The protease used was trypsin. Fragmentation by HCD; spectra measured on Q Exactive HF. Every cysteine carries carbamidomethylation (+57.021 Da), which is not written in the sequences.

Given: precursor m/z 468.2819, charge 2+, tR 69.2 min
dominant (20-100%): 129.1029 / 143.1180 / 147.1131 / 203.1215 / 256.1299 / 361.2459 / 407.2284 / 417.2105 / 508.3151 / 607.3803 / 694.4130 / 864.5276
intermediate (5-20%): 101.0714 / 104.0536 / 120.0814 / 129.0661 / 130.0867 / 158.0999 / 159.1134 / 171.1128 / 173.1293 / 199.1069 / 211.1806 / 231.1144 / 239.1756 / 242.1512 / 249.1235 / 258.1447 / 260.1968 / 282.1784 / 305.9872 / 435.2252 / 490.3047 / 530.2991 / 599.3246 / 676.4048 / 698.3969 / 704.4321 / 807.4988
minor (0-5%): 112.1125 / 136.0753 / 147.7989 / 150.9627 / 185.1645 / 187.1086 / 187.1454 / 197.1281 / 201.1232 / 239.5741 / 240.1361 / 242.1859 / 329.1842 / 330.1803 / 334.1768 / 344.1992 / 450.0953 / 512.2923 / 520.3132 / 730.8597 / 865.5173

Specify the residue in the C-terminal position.
Lysine, K.

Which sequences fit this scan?
AGLSVFTIK (prob. 0.99)

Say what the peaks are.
[(694.4130, "y6"), (508.3151, "y4"), (607.3803, "y5"), (147.1131, "y1"), (864.5276, "y8"), (143.1180, "int(GL-CO)"), (129.1029, "y1-H2O"), (361.2459, "y3"), (120.0814, "imm. F"), (260.1968, "y2"), (231.1144, "int(FT-H2O)"), (129.0661, "b2"), (807.4988, "y7"), (435.2252, "int(SVFT)"), (130.0867, "y1-NH3"), (101.0714, "a2"), (159.1134, "int(SV-CO)"), (258.1447, "int(GLS)"), (490.3047, "y4-H2O"), (676.4048, "y6-H2O"), (242.1512, "b3"), (249.1235, "int(FT)"), (173.1293, "int(LS-CO)"), (171.1128, "int(GL)"), (201.1232, "int(LS)"), (334.1768, "int(SVF)"), (240.1361, "int(GLS-H2O)"), (187.1086, "int(SV)"), (242.1859, "y2-H2O"), (329.1842, "b4")]

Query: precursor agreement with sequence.
The error is +0.5 ppm relative to the theoretical m/z of 468.2817.

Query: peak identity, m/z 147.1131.
What appears at m/z 147.1131 is y1, namely the last residue (K), charge 1+.